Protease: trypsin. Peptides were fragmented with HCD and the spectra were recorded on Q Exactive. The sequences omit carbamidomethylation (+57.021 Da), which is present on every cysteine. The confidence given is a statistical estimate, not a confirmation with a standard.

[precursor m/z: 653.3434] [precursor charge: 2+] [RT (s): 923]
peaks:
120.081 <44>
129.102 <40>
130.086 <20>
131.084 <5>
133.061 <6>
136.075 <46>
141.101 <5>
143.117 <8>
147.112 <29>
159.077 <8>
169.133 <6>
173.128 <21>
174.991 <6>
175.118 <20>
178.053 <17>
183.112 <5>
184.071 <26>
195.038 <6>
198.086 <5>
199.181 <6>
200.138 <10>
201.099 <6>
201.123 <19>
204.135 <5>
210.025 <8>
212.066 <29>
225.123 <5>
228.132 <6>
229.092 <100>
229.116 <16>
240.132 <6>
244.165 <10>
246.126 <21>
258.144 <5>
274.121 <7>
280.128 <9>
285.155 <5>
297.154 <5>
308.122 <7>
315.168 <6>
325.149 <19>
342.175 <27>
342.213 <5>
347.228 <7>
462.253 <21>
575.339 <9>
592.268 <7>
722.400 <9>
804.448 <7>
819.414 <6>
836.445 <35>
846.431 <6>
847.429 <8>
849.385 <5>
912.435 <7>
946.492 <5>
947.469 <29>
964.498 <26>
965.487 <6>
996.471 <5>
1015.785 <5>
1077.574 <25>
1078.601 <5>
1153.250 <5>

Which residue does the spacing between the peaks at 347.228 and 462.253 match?
For a gap of 115.025, the match is aspartate (D), with residue mass 115.027.

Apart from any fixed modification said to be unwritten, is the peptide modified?
Negative.

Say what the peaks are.
147.112 y1 +K, 347.228 y3 +TV, 462.253 y4 +D, 575.339 y5 +I, 722.400 y6 +F, 836.445 y7 +N, 964.498 y8 +Q, 1077.574 y9 +I, 229.092 b2 +NN, 342.175 b3 +I, 129.102 y1-H2O, 130.086 y1-NH3, 819.414 y7-NH3, 946.492 y8-H2O, 947.469 y8-NH3, 212.066 b2-NH3, 325.149 b3-NH3, 201.099 a2, 173.128 int. TV-CO, 183.112 int. TV-H2O, 200.138 int. NI-CO, 201.123 int. TV, 228.132 int. NI, 229.116 int. ID, 120.081 imm F

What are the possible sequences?
1. NNIQNFIDTVK (0.99)

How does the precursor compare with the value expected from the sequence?
Theoretical m/z 653.3435; mass error -0.2 ppm.

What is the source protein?
AB hydrolase-1 domain-containing protein (DDB_G0268018, Q55FN8, Dictyostelium discoideum), residues 350 to 360.